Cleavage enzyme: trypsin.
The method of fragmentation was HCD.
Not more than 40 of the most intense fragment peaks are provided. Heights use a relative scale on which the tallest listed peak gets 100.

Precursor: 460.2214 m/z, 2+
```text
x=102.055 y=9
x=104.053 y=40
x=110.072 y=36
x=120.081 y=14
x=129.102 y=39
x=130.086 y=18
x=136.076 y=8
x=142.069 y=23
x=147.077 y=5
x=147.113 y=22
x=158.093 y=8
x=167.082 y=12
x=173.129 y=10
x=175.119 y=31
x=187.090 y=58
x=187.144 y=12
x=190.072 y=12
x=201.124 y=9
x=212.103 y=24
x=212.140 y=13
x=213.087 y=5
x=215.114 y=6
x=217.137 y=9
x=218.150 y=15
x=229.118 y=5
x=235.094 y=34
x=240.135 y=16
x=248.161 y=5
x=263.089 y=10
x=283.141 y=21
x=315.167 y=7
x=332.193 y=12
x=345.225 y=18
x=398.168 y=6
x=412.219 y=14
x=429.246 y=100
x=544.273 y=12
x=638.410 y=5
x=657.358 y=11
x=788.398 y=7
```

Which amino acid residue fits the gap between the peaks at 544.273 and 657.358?
Measured gap 113.085 versus residue mass 113.084: a match to leucine or isoleucine (L/I).

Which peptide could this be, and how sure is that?
1) MMIDPNAK (secure)

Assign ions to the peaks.
imm M = 104.053, y1-H2O = 129.102, y1-NH3 = 130.086, y1 = 147.113, y2-NH3 = 201.124, internal PN = 212.103, internal DP = 213.087, y2 = 218.150, internal ID = 229.118, a2 = 235.094, b2 = 263.089, internal PNA = 283.141, y3-NH3 = 315.167, y3 = 332.193, internal DPNA = 398.168, y4-NH3 = 412.219, y4 = 429.246, y5 = 544.273, y6 = 657.358, y7 = 788.398

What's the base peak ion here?
It is y4 at m/z 429.246: the last 4 residues (PNAK), charge 1+.

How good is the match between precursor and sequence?
m/z (calc) = 460.2224; error = -2.2 ppm.

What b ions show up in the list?
b2.